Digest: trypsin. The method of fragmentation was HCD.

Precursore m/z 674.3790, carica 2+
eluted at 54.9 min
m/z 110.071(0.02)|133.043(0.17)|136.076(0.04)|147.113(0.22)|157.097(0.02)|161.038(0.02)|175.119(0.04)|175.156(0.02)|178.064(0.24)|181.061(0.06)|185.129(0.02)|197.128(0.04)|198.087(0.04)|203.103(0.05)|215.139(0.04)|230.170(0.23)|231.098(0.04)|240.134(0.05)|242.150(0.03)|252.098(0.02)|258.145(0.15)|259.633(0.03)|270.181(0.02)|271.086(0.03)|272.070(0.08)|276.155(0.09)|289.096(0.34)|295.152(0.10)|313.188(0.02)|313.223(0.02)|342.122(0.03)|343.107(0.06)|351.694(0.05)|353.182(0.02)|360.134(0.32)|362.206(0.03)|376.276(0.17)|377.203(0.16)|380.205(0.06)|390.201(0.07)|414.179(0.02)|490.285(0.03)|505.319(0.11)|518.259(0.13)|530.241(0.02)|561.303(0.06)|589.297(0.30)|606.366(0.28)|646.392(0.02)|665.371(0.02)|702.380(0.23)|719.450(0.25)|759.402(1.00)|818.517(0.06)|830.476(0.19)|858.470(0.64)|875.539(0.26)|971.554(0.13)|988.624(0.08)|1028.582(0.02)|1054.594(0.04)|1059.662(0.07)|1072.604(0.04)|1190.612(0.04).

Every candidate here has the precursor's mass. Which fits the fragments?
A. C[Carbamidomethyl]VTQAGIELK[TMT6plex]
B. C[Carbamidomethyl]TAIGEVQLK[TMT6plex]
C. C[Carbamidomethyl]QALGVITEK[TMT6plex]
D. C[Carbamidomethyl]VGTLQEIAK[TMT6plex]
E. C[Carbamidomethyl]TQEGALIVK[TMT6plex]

C fits best. For the b and y ions, the match counts are 1 for A, 1 for B, 11 for C, 1 for D and 1 for E.

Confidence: confident, 99%
Fragment ions:
a1	133.043
cleaved tag	230.170
ALG internal	242.150
LGV internal	270.181
b2-H2O	271.086
b2-NH3	272.070
b2	289.096
QAL internal	313.188
b3-H2O	342.122
b3-NH3	343.107
b3	360.134
y1	376.276
y2	505.319
b5	530.241
y3	606.366
prec-H2O²⁺	665.371
y4	719.450
y5	818.517
y6	875.539
y7	988.624
y8	1059.662